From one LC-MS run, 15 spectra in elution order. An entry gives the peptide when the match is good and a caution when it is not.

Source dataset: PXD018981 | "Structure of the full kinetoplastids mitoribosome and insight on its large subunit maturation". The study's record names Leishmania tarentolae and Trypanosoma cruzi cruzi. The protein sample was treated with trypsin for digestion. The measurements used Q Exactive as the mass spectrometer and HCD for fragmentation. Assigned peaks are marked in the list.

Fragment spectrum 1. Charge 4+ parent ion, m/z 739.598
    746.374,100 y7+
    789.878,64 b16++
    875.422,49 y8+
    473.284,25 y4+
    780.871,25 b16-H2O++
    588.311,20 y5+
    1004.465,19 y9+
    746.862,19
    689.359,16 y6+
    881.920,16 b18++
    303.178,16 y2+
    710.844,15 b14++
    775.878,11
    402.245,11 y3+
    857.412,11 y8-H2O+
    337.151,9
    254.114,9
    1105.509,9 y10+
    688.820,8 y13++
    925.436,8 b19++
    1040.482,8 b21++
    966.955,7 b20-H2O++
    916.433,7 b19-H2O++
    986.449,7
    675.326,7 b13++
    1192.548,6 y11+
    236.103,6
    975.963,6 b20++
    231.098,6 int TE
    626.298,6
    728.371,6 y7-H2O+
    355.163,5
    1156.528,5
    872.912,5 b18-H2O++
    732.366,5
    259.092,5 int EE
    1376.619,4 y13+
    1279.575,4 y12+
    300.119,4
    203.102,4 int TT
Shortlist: {"QRSTSADRTTGTSAASPSSTEEGTDAVQR picked at isotope +1": "firm, 98%"}
Modified residues: none
Monoisotopic mass: 2953.3609 Da
Cleavages seen: 14 of 28
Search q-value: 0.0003
From protein: Uncharacterized protein (LtaPh_1503300, A0A640KHI2)

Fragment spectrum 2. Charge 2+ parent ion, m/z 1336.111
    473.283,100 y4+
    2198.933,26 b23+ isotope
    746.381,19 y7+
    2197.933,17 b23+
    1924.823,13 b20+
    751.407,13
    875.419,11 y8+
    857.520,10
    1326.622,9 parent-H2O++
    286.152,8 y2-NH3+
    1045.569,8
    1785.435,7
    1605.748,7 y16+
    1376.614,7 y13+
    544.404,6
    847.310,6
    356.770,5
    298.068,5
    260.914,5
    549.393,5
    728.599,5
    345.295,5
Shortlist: {"STSADRTTGTSAASPSSTEEGTDAVQR picked at isotope +1": "tentative, 60%"}

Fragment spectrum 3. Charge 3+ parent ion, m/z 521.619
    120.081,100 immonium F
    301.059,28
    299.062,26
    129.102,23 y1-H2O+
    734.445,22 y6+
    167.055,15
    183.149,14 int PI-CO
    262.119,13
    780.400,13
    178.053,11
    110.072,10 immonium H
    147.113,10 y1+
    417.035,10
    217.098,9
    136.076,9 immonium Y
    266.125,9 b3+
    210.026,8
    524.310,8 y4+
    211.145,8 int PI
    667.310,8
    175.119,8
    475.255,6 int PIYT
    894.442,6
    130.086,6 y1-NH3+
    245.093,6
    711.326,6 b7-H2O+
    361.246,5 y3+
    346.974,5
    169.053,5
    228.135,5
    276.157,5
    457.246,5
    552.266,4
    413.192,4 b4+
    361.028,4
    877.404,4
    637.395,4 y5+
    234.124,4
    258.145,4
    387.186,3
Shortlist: {"GAHFQTSVPIYTLK picked at isotope +1": "firm, 99%"}
Modified residues: none
Monoisotopic mass: 1560.8300 Da
Cleavages seen: 7 of 13
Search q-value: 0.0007
From protein: tRNA/rRNA methyltransferase SpoU type domain-containing protein (LtaPh_3529100, A0A640KZ34)

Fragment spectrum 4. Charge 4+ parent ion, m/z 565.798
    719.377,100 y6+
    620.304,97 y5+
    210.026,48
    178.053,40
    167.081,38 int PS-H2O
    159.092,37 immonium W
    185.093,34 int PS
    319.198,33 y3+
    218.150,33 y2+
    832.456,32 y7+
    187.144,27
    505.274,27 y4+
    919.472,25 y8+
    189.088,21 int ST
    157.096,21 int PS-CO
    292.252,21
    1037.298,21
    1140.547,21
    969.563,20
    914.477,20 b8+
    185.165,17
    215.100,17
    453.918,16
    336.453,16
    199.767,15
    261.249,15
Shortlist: {"KRAVENESTLDPSLVDWTAK picked at isotope +1": "good, 90%"}
Modified residues: none
Monoisotopic mass: 2258.1543 Da
Cleavages seen: 8 of 19
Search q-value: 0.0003
From protein: Uncharacterized protein (LtaPh_2808600, A0A640KKI8)

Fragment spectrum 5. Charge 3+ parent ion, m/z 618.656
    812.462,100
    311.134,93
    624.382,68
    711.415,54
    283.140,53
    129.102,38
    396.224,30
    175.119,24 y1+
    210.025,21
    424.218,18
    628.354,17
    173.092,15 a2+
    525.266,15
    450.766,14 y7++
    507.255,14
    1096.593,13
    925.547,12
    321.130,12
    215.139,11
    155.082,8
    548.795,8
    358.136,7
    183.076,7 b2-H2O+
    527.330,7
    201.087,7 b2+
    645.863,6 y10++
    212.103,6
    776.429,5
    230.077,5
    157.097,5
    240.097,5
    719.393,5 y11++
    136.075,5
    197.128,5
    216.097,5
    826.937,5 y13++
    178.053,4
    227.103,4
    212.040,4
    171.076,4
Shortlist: {"EATNFFKDDRVILER picked at isotope +1": "good, 90%"}
Modified residues: none
Monoisotopic mass: 1851.9479 Da
Cleavages seen: 5 of 14
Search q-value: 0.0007
From protein: Methylcrotonoyl-coa carboxylase biotinylated subunitprotein-like protein (LtaPh_3136200, A0A640KPA4)

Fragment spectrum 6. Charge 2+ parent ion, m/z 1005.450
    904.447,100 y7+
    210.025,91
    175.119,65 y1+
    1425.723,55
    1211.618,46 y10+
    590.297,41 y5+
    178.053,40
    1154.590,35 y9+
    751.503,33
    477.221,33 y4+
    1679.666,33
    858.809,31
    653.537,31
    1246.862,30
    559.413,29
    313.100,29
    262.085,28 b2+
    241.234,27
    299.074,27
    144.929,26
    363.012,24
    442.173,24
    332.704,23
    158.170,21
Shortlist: {"C(cam)TYC(cam)GGVGHIWQLC(cam)AAR picked at isotope +1": "good, 90%"}
Modified residues: carbamidomethylation on C1, carbamidomethylation on C4 and carbamidomethylation on C14
Monoisotopic mass: 2007.8866 Da
Cleavages seen: 7 of 16
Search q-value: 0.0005
From protein: CCHC-type domain-containing protein (LtaPh_3328900, A0A640KSM6)

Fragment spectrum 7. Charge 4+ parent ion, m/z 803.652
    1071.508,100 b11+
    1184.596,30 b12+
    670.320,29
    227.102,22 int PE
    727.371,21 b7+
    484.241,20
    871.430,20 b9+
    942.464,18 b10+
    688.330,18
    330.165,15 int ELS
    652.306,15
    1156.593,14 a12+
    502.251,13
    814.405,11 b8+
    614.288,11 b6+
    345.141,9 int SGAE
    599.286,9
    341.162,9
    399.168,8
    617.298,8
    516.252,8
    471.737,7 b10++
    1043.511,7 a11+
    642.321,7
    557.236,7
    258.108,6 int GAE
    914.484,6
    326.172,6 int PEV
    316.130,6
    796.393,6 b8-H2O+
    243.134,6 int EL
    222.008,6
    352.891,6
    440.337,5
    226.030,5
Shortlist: {"AARDAELSGAELPEVTDEEANRYHNLALR picked at isotope +1": "good, 90%"}
Modified residues: none
Monoisotopic mass: 3209.5701 Da
Cleavages seen: 7 of 28
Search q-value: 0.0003
From protein: Trichohyalin (LtaPh_2210000, A0A640KG94)

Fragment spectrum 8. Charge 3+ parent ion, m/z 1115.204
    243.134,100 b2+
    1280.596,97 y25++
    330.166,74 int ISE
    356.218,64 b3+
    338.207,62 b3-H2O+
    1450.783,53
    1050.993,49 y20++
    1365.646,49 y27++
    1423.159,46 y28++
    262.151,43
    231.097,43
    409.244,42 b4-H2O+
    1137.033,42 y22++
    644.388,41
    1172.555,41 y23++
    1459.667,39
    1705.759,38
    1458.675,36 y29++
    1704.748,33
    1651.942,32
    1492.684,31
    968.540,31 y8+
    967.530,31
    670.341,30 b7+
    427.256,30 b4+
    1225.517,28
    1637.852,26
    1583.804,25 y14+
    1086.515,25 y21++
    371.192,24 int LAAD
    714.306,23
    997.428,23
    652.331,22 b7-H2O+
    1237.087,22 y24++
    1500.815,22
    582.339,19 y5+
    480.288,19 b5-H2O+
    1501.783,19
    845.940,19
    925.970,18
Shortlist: {"ELLAADGISEATAGNSGSDSNEAVDRVMGHLQK picked at isotope +1": "good, 90%"}
Modified residues: none
Monoisotopic mass: 3341.5794 Da
Cleavages seen: 15 of 32
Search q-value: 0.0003
From protein: Uncharacterized protein (LtaPh_2009600, A0A640KKF8)

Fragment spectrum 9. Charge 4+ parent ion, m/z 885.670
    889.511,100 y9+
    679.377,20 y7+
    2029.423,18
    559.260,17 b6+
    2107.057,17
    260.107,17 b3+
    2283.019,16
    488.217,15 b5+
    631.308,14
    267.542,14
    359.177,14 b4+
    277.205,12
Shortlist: {"AGMVEAEEGSASDSEAAVDGQQSKDSLPLGVFGTAK picked at isotope +1": "tentative, 60%"}

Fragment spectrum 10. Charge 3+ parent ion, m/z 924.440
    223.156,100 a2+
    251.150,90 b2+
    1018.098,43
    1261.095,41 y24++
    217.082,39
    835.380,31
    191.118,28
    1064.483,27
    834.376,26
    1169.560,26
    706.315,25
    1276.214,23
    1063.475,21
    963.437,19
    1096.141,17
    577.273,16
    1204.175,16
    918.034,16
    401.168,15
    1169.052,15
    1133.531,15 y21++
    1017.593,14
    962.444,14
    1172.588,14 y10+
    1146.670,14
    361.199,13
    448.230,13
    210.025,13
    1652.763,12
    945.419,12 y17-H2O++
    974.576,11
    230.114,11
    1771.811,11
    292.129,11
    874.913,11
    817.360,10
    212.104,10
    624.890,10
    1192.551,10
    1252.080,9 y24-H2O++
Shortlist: {"HLPGTVGMAHSGPNQN(deam)GSQFFFNLGR": "tentative, 45%", "HLPGTVGMAHSGPN(deam)QNGSQFFFNLGR": "speculative, 10%"}
These differ only in where the modification sits.

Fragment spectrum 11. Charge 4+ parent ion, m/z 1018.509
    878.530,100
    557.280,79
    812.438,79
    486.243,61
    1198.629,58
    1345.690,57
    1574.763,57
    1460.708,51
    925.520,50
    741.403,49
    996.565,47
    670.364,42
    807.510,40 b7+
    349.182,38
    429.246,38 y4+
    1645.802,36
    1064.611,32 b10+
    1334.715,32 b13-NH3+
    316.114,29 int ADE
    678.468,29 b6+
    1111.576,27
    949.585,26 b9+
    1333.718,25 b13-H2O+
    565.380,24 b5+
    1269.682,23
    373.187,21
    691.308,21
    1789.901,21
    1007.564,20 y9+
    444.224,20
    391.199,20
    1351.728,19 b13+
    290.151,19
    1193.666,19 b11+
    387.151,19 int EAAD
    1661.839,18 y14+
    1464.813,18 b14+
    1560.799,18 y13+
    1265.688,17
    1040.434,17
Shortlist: {"VRLPVLEAADEASLLDGEGDEVETYQN(deam)FEPRPVGPQK picked at isotope +2": "fair, 80%", "VRLPVLEAADEASLLDGEGDEVETYQ(deam)NFEPRPVGPQK picked at isotope +2": "speculative, 10%"}
From protein: Potassium voltage-gated channel, putative (LtaPh_1915600, A0A640KG64)

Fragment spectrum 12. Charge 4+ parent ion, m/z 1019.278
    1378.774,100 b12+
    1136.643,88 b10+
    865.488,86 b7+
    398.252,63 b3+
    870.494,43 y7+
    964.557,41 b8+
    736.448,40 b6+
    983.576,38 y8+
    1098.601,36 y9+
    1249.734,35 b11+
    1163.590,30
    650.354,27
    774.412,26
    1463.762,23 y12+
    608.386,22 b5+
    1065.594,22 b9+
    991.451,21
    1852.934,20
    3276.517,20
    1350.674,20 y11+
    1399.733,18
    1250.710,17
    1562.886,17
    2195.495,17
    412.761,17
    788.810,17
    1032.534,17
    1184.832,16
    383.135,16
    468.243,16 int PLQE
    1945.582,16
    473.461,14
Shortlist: {"RLQPLQEVTAIEPSPGMMEIGTMVLHDDIPNVAWKR picked at isotope +2": "good, 90%"}
Modified residues: none
Monoisotopic mass: 4071.0744 Da
Cleavages seen: 14 of 35
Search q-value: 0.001
From protein: Mitochondrial small ribosomal subunit Rsm22 (LtaPh_2403200, A0A640KIN5)

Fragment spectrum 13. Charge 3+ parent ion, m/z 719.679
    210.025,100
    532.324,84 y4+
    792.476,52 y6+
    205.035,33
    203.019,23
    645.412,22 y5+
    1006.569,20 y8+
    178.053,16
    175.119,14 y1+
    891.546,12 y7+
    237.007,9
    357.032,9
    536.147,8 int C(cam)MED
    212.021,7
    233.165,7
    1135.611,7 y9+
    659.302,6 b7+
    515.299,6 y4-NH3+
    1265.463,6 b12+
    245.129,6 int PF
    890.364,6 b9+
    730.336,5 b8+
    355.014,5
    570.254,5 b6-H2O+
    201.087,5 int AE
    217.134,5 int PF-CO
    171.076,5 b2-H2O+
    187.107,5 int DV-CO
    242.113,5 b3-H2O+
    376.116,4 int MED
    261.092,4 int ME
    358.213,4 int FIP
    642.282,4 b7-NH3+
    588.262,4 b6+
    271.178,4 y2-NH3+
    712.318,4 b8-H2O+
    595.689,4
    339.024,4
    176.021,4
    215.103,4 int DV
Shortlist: {"TSAEAQAAC(cam)MEDVFIPFLR picked at isotope +1": "firm, 99%"}
Modified residues: carbamidomethylation on C9
Monoisotopic mass: 2155.0078 Da
Cleavages seen: 11 of 18
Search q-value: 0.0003
From protein: Uncharacterized protein (LtaPh_0304900, A0A640KCT2)

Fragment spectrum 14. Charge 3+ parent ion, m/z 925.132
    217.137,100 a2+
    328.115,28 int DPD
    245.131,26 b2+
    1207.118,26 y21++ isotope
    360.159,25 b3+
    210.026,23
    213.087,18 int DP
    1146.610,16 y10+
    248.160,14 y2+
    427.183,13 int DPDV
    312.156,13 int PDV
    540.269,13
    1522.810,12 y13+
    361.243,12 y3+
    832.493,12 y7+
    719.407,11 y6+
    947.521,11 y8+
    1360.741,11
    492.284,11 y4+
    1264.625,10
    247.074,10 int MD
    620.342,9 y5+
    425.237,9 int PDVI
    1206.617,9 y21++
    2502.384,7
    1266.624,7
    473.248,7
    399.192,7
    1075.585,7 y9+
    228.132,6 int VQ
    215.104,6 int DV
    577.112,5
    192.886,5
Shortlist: {"IMDPDVIDVNHYNVAQDIVQMLTK picked at isotope +2": "firm, 98%"}
Modified residues: none
Monoisotopic mass: 2770.3670 Da
Cleavages seen: 12 of 23
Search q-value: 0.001

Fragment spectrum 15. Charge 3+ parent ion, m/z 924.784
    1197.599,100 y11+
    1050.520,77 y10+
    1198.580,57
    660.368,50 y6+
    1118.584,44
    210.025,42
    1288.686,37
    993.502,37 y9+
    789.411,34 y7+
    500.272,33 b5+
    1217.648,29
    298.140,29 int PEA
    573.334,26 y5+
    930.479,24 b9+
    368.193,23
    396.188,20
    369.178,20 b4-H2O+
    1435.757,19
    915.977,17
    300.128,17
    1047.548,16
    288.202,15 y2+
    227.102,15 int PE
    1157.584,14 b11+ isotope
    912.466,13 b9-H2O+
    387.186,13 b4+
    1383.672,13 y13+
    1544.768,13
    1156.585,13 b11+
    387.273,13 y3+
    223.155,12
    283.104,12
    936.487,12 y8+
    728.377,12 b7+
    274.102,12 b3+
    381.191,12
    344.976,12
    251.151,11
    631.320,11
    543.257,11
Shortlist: {"N(deam)ASLLLDTTPEAC(cam)SVFGGFESGEVLR picked at isotope +2": "good, 90%"}
Modified residues: deamidation on N1 and carbamidomethylation on C13
Monoisotopic mass: 2769.3167 Da
Cleavages seen: 16 of 25
From protein: Uncharacterized protein (LtaPh_1612200, A0A640KCQ4)